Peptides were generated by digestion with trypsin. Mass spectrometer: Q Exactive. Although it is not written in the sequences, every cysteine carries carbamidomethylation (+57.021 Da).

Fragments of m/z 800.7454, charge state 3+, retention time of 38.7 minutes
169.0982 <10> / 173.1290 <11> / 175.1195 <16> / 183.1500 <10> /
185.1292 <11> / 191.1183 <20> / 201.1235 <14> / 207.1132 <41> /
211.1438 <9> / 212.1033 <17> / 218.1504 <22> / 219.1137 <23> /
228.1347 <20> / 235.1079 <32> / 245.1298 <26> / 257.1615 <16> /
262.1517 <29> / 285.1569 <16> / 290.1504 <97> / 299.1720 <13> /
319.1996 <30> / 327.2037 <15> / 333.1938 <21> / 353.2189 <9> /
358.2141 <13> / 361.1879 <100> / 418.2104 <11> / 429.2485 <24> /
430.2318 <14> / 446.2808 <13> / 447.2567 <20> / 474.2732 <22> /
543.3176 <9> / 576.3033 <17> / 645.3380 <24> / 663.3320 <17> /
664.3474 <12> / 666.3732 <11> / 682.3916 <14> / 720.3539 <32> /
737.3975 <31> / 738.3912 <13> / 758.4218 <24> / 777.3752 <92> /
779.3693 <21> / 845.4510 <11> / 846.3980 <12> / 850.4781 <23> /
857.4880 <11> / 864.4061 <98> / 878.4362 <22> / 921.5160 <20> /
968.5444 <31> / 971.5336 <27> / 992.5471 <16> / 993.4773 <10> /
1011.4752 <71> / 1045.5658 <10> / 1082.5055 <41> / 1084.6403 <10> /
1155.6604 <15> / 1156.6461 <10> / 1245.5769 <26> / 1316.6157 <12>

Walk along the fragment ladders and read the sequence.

The precursor, m/z 800.7454 with charge state 3+, has neutral mass 2399.214 Da.

y ions: C-terminus first, starting mass water plus a proton (19.018):
y2 218.1504: +199.1326 = a gap (could be A + K, in either order)
y3 319.1996: +101.0492 = T
y4 447.2567: +128.0571 = Q
y5 576.3033: +129.0466 = E
y6 663.3320: +87.0287 = S
y7 720.3539: +57.0219 = G
y8 777.3752: +57.0213 = G
y9 864.4061: +87.0309 = S
y10 1011.4752: +147.0691 = F
y11 1082.5055: +71.0303 = A
y12 1245.5769: +163.0714 = Y
y13 1316.6157: +71.0388 = A
Mass difference, last y ion to MH+: 1083.61 = an open gap

b ladder, starting at 1.007 for a proton, read from the N-terminus:
b? 290.1504: +289.1431 = an open gap
b? 361.1879: +71.0375 = A
b? 474.2732: +113.0853 = L/I
b? 645.3380: +171.0648 = a gap (could be G + N, in either order)
b? 758.4218: +113.0838 = L/I
b? 857.4880: +99.0662 = V
b? 971.5336: +114.0456 = maybe N, or G + G
b? 1155.6604: +184.1268 = a gap (could be A + L/I, in either order)

The complement of y 1316.6157 lies 113.08 from b 971.5336: L/I

These singly charged ions give only part of the sequence: (289.1431 Da)AL(171.0648 Da)LV(114.0456 Da)LAYAFSGGSEQT(199.1326 Da). Mass does not tell L from I, so L stands for either.

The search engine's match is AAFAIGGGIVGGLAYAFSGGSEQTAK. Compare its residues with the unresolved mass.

289.1431: AAF, 289.143 by calculation
171.0648: GGG, 171.064 by calculation
114.0456: GG, 114.043 by calculation
199.1326: AK, 199.132 by calculation
Calculated mass 2399.212 Da; observed 2399.214 Da.

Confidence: 99%
What each peak is:
mz,ion
218.1504,y2
319.1996,y3
447.2567,y4
576.3033,y5
663.3320,y6
720.3539,y7
777.3752,y8
864.4061,y9
1011.4752,y10
1082.5055,y11
1245.5769,y12
1316.6157,y13
290.1504,b3
361.1879,b4
474.2732,b5
645.3380,b8
758.4218,b9
857.4880,b10
971.5336,b12
1155.6604,b14
201.1235,y2-NH3
429.2485,y4-H2O
430.2318,y4-NH3
846.3980,y9-H2O
333.1938,a4
446.2808,a5
185.1292,int. AI
191.1183,int. AF-CO
207.1132,int. AY-CO
219.1137,int. AF
228.1347,int. IGG
235.1079,int. AY
285.1569,int. IGGG
299.1720,int. AIGG
327.2037,int. GGIV